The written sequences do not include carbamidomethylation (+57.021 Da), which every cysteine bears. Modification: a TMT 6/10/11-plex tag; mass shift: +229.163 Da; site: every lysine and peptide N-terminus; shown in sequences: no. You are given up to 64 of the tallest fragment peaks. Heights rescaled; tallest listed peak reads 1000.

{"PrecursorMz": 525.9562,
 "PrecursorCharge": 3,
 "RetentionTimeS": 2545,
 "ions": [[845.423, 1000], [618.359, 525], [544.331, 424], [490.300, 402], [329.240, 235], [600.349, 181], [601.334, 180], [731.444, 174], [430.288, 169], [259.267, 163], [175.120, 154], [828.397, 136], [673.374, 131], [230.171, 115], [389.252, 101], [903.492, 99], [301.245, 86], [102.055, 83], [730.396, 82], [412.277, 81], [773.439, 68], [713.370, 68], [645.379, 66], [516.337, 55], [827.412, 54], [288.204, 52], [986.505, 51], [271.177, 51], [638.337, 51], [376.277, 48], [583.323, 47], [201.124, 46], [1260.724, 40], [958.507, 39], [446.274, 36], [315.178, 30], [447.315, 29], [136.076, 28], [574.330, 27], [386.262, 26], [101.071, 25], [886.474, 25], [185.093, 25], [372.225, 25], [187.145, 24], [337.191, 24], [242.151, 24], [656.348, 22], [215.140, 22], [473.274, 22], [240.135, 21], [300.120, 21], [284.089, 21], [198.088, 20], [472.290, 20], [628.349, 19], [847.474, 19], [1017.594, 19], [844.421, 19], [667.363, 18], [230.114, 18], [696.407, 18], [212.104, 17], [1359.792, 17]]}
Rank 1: VTNEGDIQTTLR - confident, 99%
PTMs: only the fixed ones | Formula: C63[13C]4H115N18[15N]O24 | Error: +0.1 ppm | Explained intensity: 84% | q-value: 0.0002 | Measured neutral mass: 1574.847 Da | Order taken from the database: none
Annotation: Imm-Q = 101.07 | Imm-E = 102.06 | y1 = 175.12 | int TL-28 = 187.15 | int QT-18 = 212.10 | int TL = 215.14 | int QT = 230.11 | cleaved tag = 230.17 | int IQ = 242.15 | y2-17 = 271.18 | y2 = 288.20 | a1 = 301.25 | b1 = 329.24 | y3-17 = 372.23 | y3 = 389.25 | b2-18 = 412.28 | b2 = 430.29 | y4-18 = 472.29 | y4-17 = 473.27 | y4 = 490.30 | a3 = 516.34 | b3 = 544.33 | y5-18 = 600.35 | y5-17 = 601.33 | y5 = 618.36 | a4 = 645.38 | b4-17 = 656.35 | b4 = 673.37 | b5-17 = 713.37 | b5 = 730.40 | y6 = 731.44 | b6-18 = 827.41 | b6-17 = 828.40 | b6 = 845.42 | y8-17 = 886.47 | y8 = 903.49 | b7 = 958.51

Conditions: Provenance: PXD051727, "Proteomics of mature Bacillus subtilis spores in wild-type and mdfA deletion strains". The material is from Bacillus subtilis PY79. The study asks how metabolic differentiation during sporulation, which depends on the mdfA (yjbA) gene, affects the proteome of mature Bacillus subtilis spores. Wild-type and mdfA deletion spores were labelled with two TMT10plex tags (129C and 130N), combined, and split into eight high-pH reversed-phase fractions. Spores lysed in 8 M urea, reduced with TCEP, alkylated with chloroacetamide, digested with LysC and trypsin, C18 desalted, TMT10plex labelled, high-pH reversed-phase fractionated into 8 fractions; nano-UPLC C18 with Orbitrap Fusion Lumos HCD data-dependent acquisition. Sample details: strain: PY79; material: mature spores; extract: high pH reversed-phase peptide fraction; fraction: 1. Protease: trypsin.